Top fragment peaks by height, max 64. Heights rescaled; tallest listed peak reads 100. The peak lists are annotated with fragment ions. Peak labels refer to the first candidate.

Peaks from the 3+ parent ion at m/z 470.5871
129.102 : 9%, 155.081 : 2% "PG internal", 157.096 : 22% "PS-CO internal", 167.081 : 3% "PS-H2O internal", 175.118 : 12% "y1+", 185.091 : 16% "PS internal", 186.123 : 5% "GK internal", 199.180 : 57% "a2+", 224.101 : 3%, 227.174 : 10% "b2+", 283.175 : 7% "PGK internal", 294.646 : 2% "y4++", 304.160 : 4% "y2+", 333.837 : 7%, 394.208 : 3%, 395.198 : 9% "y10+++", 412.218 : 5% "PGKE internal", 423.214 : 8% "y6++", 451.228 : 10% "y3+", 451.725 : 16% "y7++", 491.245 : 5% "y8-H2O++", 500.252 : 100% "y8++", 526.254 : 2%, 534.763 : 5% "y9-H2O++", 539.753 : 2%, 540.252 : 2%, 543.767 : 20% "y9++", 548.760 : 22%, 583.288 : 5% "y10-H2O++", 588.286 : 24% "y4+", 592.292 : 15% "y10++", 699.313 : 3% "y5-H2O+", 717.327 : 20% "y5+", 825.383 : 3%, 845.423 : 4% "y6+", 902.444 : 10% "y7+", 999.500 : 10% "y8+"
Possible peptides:
1) IIPSPGKEHFER | 99%
Modifications: none
Molecular formula: C64H100N18O18
Explained intensity: 89%
Bond coverage: 10 of 11
From protein: Coiled-coil domain-containing protein 158 (CCDC158, Q5M9N0)
Residues: 67-78
Taxon: Homo sapiens
Residues whose order the peaks leave open: none

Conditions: Sample species: Homo sapiens. Digestion: trypsin. Note that fragmentation was by HCD.